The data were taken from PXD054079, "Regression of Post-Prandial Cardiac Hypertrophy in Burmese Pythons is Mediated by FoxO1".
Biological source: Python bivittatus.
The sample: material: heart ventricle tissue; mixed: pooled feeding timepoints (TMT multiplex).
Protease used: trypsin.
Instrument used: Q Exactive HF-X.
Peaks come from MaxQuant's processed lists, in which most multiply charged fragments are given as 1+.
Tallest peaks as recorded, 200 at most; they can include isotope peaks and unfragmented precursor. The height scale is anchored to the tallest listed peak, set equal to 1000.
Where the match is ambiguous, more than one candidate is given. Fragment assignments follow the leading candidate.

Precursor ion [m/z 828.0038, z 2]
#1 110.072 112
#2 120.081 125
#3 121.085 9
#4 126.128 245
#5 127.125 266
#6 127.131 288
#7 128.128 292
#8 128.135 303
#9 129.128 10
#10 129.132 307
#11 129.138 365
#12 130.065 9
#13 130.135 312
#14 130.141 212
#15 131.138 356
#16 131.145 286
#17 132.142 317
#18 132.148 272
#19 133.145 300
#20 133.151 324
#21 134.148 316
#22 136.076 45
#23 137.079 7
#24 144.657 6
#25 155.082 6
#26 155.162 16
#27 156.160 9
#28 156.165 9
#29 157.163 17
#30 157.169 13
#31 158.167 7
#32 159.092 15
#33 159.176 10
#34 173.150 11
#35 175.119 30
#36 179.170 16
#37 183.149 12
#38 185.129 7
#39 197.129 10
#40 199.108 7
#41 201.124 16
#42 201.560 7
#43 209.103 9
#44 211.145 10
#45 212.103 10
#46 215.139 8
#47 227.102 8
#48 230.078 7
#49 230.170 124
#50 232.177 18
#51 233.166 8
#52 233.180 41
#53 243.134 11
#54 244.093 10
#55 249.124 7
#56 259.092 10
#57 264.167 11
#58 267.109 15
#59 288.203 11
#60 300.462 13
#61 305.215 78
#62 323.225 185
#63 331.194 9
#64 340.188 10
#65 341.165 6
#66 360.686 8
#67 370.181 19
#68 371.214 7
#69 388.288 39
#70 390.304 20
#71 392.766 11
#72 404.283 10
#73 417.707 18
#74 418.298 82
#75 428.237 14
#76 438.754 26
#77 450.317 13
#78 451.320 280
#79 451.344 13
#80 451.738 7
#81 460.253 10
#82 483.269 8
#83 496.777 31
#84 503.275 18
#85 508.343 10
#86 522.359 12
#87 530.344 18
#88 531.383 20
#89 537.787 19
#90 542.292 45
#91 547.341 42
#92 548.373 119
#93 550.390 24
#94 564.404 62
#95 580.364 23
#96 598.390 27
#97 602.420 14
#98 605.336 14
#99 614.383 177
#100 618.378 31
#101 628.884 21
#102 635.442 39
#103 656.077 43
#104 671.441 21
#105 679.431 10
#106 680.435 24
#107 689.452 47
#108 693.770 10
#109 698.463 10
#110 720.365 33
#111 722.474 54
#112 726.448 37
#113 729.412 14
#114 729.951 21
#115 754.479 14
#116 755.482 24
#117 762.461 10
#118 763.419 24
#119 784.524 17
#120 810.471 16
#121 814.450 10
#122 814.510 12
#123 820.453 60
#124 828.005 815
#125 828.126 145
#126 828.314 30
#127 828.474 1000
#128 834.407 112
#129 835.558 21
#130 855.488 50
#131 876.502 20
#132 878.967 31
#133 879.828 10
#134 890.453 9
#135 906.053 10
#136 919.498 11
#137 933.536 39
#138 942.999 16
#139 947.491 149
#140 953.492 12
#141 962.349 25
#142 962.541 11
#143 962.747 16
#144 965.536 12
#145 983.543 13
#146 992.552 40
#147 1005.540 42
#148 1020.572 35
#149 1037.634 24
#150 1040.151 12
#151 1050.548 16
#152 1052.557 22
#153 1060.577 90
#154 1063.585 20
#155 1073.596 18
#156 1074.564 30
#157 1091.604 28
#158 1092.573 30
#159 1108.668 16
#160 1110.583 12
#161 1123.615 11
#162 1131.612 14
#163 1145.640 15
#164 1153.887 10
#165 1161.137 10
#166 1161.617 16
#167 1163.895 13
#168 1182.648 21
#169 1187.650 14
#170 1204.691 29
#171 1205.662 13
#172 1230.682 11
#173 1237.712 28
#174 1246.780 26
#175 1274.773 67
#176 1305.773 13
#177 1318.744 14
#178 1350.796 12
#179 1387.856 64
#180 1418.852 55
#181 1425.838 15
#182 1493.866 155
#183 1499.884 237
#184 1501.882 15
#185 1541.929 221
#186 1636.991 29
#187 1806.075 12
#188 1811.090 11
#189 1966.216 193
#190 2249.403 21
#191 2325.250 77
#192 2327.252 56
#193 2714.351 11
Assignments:
reporter ion 126.128
reporter ion 127.125
reporter ion 127.131
reporter ion 128.128
reporter ion 128.135
reporter ion 129.128
reporter ion 129.132
reporter ion 129.138
reporter ion 130.135
reporter ion 130.141
reporter ion 131.138
reporter ion 131.145
reporter ion 132.142
reporter ion 132.148
reporter ion 133.145
reporter ion 133.151
reporter ion 134.148
immonium W 159.092
tag ion 305.215
a(1) 390.304
b(1) 418.298
y(1) 451.320
b(2) 547.341
y(2) 564.404
b(3) 618.378
y(3) 635.442
y(4) 722.474
b(4) 820.453
precursor++ 828.005
y(5) 835.558
b(5) 933.536
b(6) 1020.572
y(6) 1037.634
b(7)-H2O 1073.596
b(7) 1091.604
y(7) 1108.668
b(8) 1204.691
y(8) 1237.712
Top candidate: [TMTpro]-LEAW[Oxidation]LSALK[TMTpro] [probable]
Modified residues: a TMTpro tag on the N-terminus, oxidation on W4 and a TMTpro tag on K9; Molecular formula: C65[13C]14H129N13[15N]4O20; Calculated monoisotopic mass: 1653.9951 Da; Precursor error: -1.2 ppm; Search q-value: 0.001; Observed mass: 1653.993 Da